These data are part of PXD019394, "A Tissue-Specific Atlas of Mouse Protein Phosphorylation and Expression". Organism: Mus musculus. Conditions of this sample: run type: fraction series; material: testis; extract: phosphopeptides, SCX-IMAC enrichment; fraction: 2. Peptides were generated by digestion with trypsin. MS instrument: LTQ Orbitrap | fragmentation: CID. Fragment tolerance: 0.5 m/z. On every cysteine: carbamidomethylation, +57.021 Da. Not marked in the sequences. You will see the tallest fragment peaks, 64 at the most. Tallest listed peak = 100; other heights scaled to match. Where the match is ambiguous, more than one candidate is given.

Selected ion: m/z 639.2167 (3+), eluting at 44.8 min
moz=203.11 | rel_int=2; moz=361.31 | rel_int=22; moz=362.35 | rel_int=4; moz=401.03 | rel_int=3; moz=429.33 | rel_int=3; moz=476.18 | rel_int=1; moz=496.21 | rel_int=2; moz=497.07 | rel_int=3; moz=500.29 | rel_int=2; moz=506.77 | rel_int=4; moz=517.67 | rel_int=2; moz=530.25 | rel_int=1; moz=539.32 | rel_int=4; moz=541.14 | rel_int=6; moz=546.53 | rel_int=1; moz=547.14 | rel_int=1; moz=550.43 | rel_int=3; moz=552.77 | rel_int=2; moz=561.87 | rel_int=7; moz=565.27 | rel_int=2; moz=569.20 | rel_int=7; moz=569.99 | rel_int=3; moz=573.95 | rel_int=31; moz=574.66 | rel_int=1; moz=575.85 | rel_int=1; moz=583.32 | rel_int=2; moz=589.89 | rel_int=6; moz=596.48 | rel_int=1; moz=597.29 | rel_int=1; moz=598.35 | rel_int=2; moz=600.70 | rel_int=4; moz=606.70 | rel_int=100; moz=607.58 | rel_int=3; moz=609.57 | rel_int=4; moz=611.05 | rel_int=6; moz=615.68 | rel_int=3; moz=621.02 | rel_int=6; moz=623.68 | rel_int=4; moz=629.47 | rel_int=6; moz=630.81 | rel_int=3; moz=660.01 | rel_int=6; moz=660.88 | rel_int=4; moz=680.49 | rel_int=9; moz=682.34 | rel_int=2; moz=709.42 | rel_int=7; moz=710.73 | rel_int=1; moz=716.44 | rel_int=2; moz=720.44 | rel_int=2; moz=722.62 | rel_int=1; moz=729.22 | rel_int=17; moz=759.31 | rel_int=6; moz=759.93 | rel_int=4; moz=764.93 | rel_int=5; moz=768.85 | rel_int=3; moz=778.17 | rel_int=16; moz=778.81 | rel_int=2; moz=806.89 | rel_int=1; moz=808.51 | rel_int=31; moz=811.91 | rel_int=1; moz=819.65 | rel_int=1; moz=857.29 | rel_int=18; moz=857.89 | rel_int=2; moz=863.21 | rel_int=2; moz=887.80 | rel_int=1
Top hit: AMS(+79.97)EVT(+79.97)S(+79.97)LHEDDWR - 0.95
Mods: phosphorylation on S3, phosphorylation on T6 and phosphorylation on S7 | Chemical formula: C70H109N20O35P3S | Precursor error: -0.8 ppm | Share of listed intensity explained: 55% | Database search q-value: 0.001 | Organism: Mus musculus | Observed mass: 1914.628 Da
What each peak is:
y2 361.31
y5 720.44
y8^2 569.20
y10^2 709.42
b12^2 778.17
y12-H3PO4^2 808.51
b5-H3PO4 500.29
b12-H3PO4^2 729.22
y6 or y12^2 857.29
prec-H3PO4^3 606.70
y2+i 362.35